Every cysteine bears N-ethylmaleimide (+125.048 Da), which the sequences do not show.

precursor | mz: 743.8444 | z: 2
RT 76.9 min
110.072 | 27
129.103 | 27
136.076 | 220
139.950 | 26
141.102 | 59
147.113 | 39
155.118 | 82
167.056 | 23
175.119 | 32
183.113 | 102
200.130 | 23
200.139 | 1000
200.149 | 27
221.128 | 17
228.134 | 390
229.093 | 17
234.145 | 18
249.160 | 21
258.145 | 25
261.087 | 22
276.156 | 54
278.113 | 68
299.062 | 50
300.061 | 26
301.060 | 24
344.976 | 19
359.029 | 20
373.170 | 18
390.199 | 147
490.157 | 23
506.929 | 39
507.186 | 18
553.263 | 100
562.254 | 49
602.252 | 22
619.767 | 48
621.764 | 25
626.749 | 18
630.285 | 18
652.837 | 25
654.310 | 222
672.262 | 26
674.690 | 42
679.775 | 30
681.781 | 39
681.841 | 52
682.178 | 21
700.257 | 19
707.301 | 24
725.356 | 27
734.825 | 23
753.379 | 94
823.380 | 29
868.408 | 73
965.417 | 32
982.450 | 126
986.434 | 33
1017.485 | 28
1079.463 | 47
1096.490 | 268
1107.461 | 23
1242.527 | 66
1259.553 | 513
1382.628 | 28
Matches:
1) NIYNNDVTYNEK (99%)
Mods: none
Calculated monoisotopic mass: 1485.6736 Da
Precursor error: +0.4 ppm
Taxon: Drosophila melanogaster
Measured neutral mass: 1485.674 Da
Stretches of unproven order: N1-I2
Identified fragments: 129.103 y1-H2O, 136.076 imm Y, 147.113 y1, 200.139 a2, 228.134 b2, 229.093 int. NN, 258.145 y2-H2O, 276.156 y2, 278.113 int. YN, 373.170 y3-NH3, 390.199 y3, 507.186 int. YNND, 553.263 y4, 602.252 b5-NH3, 621.764 y10-NH3^2, 630.285 y10^2, 654.310 y5, 753.379 y6, 868.408 y7, 965.417 y8-NH3, 982.450 y8, 1096.490 y9, 1242.527 y10-NH3, 1259.553 y10

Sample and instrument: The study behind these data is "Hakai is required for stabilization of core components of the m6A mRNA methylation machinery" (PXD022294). Sampled organism(s): Drosophila melanogaster. Recorded for this sample: strain: S2R+; material: cells; genotype: control knockdown (lacZ dsRNA). Cleavage enzyme: trypsin. Fragment spectra were generated by HCD and measured on Q Exactive Plus.